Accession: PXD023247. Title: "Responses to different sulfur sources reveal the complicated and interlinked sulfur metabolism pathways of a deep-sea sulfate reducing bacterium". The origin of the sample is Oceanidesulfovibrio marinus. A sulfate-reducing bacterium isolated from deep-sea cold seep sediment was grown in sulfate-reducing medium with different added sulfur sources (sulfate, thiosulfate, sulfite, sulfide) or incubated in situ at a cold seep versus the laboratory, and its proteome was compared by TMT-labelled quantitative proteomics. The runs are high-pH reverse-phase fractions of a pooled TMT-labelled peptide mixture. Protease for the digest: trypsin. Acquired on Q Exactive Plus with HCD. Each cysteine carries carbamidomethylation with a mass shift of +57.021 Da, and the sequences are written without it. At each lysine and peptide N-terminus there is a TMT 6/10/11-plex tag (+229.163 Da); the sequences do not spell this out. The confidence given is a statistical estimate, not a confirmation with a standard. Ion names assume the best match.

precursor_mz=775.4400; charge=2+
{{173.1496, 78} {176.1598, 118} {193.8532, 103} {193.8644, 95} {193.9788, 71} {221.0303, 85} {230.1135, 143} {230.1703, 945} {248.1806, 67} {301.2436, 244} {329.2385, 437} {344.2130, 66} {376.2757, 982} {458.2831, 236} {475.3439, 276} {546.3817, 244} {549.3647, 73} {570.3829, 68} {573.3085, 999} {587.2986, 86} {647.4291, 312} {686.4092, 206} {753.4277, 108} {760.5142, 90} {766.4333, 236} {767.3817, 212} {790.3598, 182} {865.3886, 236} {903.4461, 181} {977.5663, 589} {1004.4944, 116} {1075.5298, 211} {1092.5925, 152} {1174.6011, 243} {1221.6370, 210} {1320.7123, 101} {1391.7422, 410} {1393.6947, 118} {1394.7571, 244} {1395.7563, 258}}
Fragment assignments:
- 573.31: b3
- 376.28: y1
- 230.17: whole tag
- 977.57: y7
- 329.24: b1
- 647.43: y4
- 475.34: y2
- 546.38: y3
- 301.24: a1
- 1174.60: b9
- 458.28: b2
- 766.43: prec-H2O++
- 1075.53: b8
- 1221.64: y9
- 790.36: b5
- 903.45: b6
- 1092.59: y8
- 1004.49: b7
- 760.51: y5
Best candidate: VEDGCITAVK (confident, 99%)
Chemical formula: C61[13C]8H118N14[15N]2O21S
Monoisotopic mass: 1548.8587 Da
Precursor error: +4.3 ppm
Intensity explained: 70%
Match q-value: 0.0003
Measured neutral mass: 1548.865 Da
Order not shown by the fragments: G4-C5